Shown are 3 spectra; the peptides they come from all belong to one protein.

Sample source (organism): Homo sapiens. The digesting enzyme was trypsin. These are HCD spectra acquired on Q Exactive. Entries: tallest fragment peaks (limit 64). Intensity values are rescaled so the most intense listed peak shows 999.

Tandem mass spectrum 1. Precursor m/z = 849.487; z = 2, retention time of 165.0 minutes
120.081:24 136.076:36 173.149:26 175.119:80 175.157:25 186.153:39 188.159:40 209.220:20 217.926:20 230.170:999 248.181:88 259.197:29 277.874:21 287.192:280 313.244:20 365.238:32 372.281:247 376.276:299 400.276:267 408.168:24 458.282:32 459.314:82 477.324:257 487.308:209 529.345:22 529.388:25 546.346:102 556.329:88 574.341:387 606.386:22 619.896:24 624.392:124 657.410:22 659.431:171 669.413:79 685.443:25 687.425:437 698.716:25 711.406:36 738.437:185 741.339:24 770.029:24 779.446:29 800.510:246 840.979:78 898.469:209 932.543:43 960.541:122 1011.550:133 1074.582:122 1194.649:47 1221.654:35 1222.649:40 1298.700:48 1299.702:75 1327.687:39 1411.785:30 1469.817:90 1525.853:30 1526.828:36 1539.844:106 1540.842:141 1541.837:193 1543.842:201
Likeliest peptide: [TMT6plex]-GLSSLLC[Carbamidomethyl]NFTK[TMT6plex]
Chance of being right: 99%
Ion assignments:
  230.170 cleaved tag
  687.425 b(5)+
  574.341 b(4)+
  376.276 y(1)+
  287.192 b(1)+
  400.276 b(2)+
  477.324 y(2)+
  372.281 a(2)+
  800.510 b(6)+
  487.308 b(3)+
  898.469 y(5)+
  738.437 y(4)+
  659.431 a(5)+
  1011.550 y(6)+
  624.392 y(3)+
  1074.582 b(8)+
  960.541 b(7)+
  546.346 a(4)+
  556.329 b(4)-H2O+
  459.314 a(3)+
  669.413 b(5)-H2O+
  840.979 precursor-NH3++
  1299.702 y(9)+ M+1
  1298.700 y(9)+
  1194.649 y(8)-NH3+
  932.543 a(7)+
  1222.649 b(9)+ M+1
  1221.654 b(9)+
  1411.785 y(10)+
  259.197 a(1)+
  120.081 imm. F
  606.386 y(3)-H2O+

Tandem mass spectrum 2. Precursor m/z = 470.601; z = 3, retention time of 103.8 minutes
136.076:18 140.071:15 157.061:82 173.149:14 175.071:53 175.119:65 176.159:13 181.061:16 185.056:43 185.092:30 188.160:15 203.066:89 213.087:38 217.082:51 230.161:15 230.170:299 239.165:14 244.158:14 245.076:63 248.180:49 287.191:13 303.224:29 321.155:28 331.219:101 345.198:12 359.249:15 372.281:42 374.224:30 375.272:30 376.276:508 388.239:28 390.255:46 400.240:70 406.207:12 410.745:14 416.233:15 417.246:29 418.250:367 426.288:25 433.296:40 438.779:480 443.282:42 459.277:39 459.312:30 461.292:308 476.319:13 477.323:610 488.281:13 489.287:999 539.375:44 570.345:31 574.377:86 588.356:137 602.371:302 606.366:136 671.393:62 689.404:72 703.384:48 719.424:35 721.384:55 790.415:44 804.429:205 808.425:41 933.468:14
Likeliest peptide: [TMT6plex]-TSALSDETK[TMT6plex]
Chance of being right: 99%
Ion assignments:
  489.287 b(3)+
  477.323 y(2)+
  376.276 y(1)+
  418.250 b(2)+
  461.292 a(3)+
  602.371 b(4)+
  230.170 cleaved tag
  804.429 b(6)+
  588.356 y(3)-H2O+
  606.366 y(3)+
  331.219 b(1)+
  203.066 internal SD
  574.377 a(4)+
  689.404 b(5)+
  400.240 b(2)-H2O+
  245.076 internal DE
  671.393 b(5)-H2O+
  175.071 internal SD-CO
  217.082 internal DE-CO
  703.384 y(4)-H2O+
  390.255 a(2)+
  790.415 y(5)-H2O+
  185.056 internal SD-H2O
  808.425 y(5)+
  459.312 y(2)-H2O+
  303.224 a(1)+
  230.161 y(2)-H2O++
  359.249 y(1)-NH3+
  239.165 y(2)++
  933.468 b(7)+

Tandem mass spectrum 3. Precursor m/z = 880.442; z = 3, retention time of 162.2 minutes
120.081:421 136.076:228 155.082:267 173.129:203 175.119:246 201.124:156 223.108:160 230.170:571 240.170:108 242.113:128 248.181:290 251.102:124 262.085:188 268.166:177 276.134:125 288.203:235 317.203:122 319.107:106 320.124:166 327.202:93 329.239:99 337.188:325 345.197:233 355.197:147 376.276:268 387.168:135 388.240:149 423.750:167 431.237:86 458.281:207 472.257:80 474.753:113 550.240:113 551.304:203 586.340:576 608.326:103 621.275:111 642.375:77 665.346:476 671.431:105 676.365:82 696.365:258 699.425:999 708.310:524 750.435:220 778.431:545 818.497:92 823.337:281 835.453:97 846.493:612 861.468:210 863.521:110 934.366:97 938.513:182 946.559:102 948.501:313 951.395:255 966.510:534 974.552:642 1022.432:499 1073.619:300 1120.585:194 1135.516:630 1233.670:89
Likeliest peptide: [TMT6plex]-VEQLFQVM[Oxidation]NGILAQDSAC[Carbamidomethyl]SQR
Chance of being right: 99%
Ion assignments:
  699.425 b(4)+
  974.552 b(6)+
  1135.516 y(10)+
  846.493 b(5)+
  586.340 b(3)+
  230.170 cleaved tag
  708.310 y(6)+
  1022.432 y(9)+
  120.081 imm. F
  1073.619 b(7)+
  823.337 y(7)+
  951.395 y(8)+
  175.119 y(1)+
  458.281 b(2)+
  262.085 internal M[Oxidation]N
  276.134 internal FQ
  550.240 y(4)+
  621.275 y(5)+
  319.107 internal M[Oxidation]NG
  671.431 a(4)+
  946.559 a(6)+
  329.239 b(1)+
  934.366 y(8)-NH3+
  818.497 a(5)+

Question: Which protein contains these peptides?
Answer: DNA-dependent protein kinase catalytic subunit (PRKDC, P78527).